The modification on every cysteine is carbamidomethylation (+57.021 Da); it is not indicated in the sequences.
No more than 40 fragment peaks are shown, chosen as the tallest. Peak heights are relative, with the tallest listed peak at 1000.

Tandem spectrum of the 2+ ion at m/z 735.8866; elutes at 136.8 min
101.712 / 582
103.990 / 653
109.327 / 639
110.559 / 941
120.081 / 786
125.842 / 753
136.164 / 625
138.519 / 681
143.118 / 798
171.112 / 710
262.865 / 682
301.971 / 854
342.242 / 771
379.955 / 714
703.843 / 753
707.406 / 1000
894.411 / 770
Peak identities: 120.081 -> imm. F, 143.118 -> a2, 171.112 -> b2, 707.406 -> y6
Proposed peptide: GLVFDTMYGNLLK (prob. 0.60)
Precursor neutral mass: 1469.759 Da

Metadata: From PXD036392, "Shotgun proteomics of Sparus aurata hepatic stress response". This sample is of Sparus aurata origin. enzyme=trypsin. Spectra were acquired on Q Exactive.